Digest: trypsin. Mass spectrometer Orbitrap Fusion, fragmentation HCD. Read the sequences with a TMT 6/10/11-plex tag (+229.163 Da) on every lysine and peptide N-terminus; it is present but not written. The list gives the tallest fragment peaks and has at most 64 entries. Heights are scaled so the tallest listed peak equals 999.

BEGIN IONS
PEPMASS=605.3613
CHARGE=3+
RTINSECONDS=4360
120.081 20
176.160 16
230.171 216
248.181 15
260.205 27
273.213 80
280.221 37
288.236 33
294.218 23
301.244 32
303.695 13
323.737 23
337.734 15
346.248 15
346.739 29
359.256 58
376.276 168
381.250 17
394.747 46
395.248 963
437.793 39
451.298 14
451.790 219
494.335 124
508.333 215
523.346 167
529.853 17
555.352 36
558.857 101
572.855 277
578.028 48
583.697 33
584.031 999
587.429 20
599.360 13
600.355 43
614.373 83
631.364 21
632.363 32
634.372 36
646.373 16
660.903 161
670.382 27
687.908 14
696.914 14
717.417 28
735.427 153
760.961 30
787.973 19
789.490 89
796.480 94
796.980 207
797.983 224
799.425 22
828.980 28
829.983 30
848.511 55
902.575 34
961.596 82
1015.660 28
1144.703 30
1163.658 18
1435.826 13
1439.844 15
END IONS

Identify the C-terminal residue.
Lysine (K)

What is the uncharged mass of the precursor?
Computed: 1813.062 Da. Method: (m/z − 1.00728) × 3.

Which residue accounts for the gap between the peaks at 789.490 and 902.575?
Difference 113.085, in line with leucine or isoleucine (L/I) (residue mass 113.084).

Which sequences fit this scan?
KSDLLEM(+15.99)FK (confidence 99%)

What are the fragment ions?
[(120.081, "immonium F"), (230.171, "intact tag"), (294.218, "b1++"), (337.734, "b2++"), (376.276, "y1+"), (395.248, "b3++"), (451.790, "b4++"), (508.333, "b5++"), (523.346, "y2+"), (572.855, "b6++"), (584.031, "p-CH4SO+++"), (587.429, "b1+"), (599.360, "p-H2O+++"), (646.373, "b7++"), (670.382, "y3+"), (735.427, "y4-CH4SO+"), (789.490, "b3+"), (799.425, "y4+"), (848.511, "y5-CH4SO+"), (902.575, "b4+"), (961.596, "y6-CH4SO+"), (1015.660, "b5+"), (1144.703, "b6+"), (1163.658, "y8-CH4SO+")]

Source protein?
threonine--tRNA ligase (ThrRS, Q8MRL7), residues 249 to 257.